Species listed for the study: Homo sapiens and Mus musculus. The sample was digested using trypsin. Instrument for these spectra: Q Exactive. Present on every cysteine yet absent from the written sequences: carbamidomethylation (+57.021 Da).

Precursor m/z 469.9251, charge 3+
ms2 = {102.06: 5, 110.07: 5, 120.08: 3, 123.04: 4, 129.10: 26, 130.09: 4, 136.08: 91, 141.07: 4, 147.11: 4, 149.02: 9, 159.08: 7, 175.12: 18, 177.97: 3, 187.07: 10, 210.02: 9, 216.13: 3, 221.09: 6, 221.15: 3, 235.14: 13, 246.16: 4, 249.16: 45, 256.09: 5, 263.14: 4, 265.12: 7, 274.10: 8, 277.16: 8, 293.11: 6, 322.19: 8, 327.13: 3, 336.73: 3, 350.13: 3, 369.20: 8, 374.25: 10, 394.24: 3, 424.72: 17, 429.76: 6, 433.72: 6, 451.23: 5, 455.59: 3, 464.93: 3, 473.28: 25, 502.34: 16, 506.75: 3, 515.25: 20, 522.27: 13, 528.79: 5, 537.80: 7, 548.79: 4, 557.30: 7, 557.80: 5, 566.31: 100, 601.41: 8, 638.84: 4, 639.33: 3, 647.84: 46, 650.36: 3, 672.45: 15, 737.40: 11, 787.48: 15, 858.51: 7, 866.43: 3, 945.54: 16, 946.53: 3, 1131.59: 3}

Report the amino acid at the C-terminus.
R, that is, arginine.

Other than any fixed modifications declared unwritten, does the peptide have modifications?
Negative.

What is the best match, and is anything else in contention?
IYGESADAVKKAR
Certainty: high, 99%

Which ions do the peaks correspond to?
102.06	imm E
136.08	imm Y
141.07	int(SA-H2O)
159.08	int(SA)
175.12	y1
187.07	int(GE)
221.09	int(YG)
246.16	y2
249.16	a2
256.09	int(GES-H2O)
274.10	int(GES)
277.16	b2
336.73	y6²⁺
350.13	int(YGE)
374.25	y3
394.24	y7²⁺
429.76	y8²⁺
473.28	y9²⁺
502.34	y4
528.79	y10-H2O²⁺
537.80	y10²⁺
557.30	y11-H2O²⁺
557.80	y11-NH3²⁺
566.31	y11²⁺
601.41	y5
638.84	y12-H2O²⁺
639.33	y12-NH3²⁺
647.84	y12²⁺
672.45	y6
787.48	y7
858.51	y8
945.54	y9

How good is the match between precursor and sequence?
The calculated value is m/z 469.9245, and the resulting error is +1.2 ppm.